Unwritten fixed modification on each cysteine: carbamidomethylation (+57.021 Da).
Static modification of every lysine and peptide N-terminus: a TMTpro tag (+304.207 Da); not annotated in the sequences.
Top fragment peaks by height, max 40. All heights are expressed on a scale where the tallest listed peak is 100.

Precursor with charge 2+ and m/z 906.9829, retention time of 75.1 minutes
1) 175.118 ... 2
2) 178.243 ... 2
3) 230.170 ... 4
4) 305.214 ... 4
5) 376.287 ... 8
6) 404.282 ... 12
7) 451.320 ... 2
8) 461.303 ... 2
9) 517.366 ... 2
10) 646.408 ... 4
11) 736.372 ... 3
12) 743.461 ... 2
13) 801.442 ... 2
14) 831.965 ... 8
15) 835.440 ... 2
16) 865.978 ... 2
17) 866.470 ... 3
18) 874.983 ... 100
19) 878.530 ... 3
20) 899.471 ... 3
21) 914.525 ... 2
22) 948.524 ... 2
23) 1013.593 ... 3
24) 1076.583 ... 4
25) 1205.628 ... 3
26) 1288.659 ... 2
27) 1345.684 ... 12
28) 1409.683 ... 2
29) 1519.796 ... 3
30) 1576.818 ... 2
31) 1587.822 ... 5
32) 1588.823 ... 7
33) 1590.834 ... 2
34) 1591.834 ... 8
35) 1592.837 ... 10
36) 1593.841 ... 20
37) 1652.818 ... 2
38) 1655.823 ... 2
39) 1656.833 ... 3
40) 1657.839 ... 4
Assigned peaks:
175.118  y1 +R
736.372  y6
835.440  y7 +V
948.524  y8 +L
1076.583  y9 +Q
1409.683  y12 +GM(+15.99)E
404.282  b1 +V
461.303  b2 +G
1288.659  y11-CH4SO
1345.684  y12-CH4SO
801.442  b5-CH4SO
914.525  b6-CH4SO
1013.593  b7-CH4SO
376.287  a1
874.983  precursor-CH4SO 2+
305.214  whole tag
Plausible peptides:
* VGM(+15.99)EQLVQNATFR, 0.90
Formula: C72[13C]7H130N20[15N]2O24S; Calculated mass: 1811.9525 Da; Precursor error: -0.7 ppm; Share of listed intensity explained: 60%; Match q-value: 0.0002; Protein: FH1/FH2 domain-containing protein 1 (FHOD1, Q9Y613); Location: 806-818; Taxon: Homo sapiens; Measured neutral mass: 1811.951 Da; Order taken from the database: M3-E4, Q8-F12

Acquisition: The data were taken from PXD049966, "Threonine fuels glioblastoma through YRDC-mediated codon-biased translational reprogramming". Sample source (organism): Homo sapiens. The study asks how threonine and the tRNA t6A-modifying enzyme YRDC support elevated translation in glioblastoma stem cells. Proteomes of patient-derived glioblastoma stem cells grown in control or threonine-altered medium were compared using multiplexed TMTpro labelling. Conditions of this sample: strain: GSC456; material: glioblastoma stem cells; health: glioblastoma; fraction: 04. Cleavage enzyme: trypsin. MS/MS on Orbitrap Fusion Lumos, fragmentation by HCD.